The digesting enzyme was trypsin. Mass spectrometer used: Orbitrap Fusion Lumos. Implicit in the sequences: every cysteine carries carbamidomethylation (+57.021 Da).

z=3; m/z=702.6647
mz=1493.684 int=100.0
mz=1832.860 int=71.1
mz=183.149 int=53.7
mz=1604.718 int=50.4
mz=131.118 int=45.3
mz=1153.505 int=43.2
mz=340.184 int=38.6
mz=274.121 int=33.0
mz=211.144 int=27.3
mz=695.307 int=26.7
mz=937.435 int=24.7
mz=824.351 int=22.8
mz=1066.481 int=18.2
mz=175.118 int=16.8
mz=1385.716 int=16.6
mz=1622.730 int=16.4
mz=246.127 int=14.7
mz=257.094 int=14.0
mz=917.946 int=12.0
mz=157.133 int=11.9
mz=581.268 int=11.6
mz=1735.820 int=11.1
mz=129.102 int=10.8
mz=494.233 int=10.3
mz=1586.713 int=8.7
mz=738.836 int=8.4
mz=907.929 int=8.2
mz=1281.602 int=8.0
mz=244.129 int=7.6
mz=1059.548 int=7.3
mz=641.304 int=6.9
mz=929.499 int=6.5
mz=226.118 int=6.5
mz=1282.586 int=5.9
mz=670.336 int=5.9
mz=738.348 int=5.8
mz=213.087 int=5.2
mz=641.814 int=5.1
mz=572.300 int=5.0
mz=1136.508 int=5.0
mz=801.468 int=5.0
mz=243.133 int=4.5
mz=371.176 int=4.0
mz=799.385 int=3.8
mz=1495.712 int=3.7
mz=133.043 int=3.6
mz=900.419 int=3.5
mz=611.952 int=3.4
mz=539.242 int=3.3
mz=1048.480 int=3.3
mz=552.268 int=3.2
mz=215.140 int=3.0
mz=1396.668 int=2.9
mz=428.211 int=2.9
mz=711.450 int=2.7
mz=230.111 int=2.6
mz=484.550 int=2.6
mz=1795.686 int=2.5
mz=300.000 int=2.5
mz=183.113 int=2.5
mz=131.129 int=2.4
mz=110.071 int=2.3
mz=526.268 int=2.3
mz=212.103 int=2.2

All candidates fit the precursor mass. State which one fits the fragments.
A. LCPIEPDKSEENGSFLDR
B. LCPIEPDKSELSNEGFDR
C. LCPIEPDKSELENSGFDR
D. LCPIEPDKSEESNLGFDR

The peptide is LCPIEPDKSELENSGFDR (C).

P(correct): 0.99
Fragment ions:
m/z 1493.684: y13
m/z 1832.860: y16
m/z 183.149: int PI-CO
m/z 1604.718: y14-H2O
m/z 1153.505: y10
m/z 340.184: int PIE
m/z 274.121: b2
m/z 211.144: int PI
m/z 695.307: y6
m/z 937.435: y8
m/z 824.351: y7
m/z 1066.481: y9
m/z 175.118: y1
m/z 1622.730: y14
m/z 246.127: a2
m/z 581.268: y5
m/z 1735.820: y15
m/z 494.233: y4
m/z 738.836: y13-NH3 2+
m/z 907.929: y16-H2O 2+
m/z 1281.602: y11
m/z 244.129: int DK
m/z 641.304: y11 2+
m/z 670.336: int PDKSEL
m/z 738.348: y13-H2O 2+
m/z 213.087: int PD
m/z 641.814: b11 2+
m/z 243.133: int IE
m/z 371.176: b3
m/z 133.043: imm. C(cam)
m/z 900.419: b16-NH3 2+
m/z 1048.480: y9-H2O
m/z 552.268: int PIEPD
m/z 215.140: int IE-CO
m/z 428.211: int PDKS